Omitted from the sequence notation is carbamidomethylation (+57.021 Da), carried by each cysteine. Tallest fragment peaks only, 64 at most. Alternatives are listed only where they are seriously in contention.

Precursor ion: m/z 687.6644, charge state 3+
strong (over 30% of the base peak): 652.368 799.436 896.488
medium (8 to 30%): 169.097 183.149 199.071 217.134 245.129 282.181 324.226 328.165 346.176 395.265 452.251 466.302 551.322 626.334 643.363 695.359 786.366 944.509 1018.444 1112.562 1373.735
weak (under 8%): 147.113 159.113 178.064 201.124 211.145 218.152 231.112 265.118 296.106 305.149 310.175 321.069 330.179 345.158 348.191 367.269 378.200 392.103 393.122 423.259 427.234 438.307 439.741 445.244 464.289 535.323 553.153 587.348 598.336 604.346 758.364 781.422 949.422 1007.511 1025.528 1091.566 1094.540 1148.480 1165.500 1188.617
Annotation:
* 147.113 = y1+
* 218.152 = y2+
* 452.251 = y4+
* 551.322 = y5+
* 652.368 = y6+
* 799.436 = y7+
* 896.488 = y8+
* 1025.528 = y9+
* 1112.562 = y10+
* 169.097 = b2+
* 282.181 = b3+
* 395.265 = b4+
* 466.302 = b5+
* 626.334 = b6+
* 786.366 = b7+
* 949.422 = b8+
* 1165.500 = b10+
* 201.124 = y2-NH3+
* 781.422 = y7-H2O+
* 439.741 = y8-H2O++
* 1018.444 = b9-H2O+
* 367.269 = a4+
* 438.307 = a5+
* 598.336 = a6+
* 758.364 = a7+
* 183.149 = internal PI-CO
* 211.145 = internal PI
* 217.134 = internal PF-CO
* 245.129 = internal PF
* 321.069 = internal CC
* 324.226 = internal PIL
* 328.165 = internal PFT-H2O
* 330.179 = internal FTV-H2O
* 345.158 = internal LAC
* 346.176 = internal PFT
* 348.191 = internal FTV
* 392.103 = internal ACC
* 445.244 = internal PFTV
Assignment: APILACCYSEPFTVFSAK, confident
Modifications: only the fixed ones
Formula: C94H141N21O27S2
Calculated mass: 2059.9747 Da
Intensity explained: 78%
Bonds covered: 15 of 17
Observed mass: 2059.971 Da
Residues the ladder does not order: A1-P2, F15-S16

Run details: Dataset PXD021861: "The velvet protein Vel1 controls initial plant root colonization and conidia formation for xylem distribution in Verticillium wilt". Organism: Verticillium dahliae JR2. The study characterises the four velvet proteins of the plant-pathogenic fungus Verticillium dahliae (Vel1, Vel2, Vel3, Vos1) in development, secondary metabolism and tomato infection. For the proteomics part, GFP-tagged velvet proteins were affinity-purified from vegetative mycelium with GFP-Trap beads and compared with free GFP and wild-type controls to find interaction partners. The digest was prepared with trypsin. Which instrument? Q Exactive HF. Fragments with a clear isotope pattern were recalculated as singly charged ions.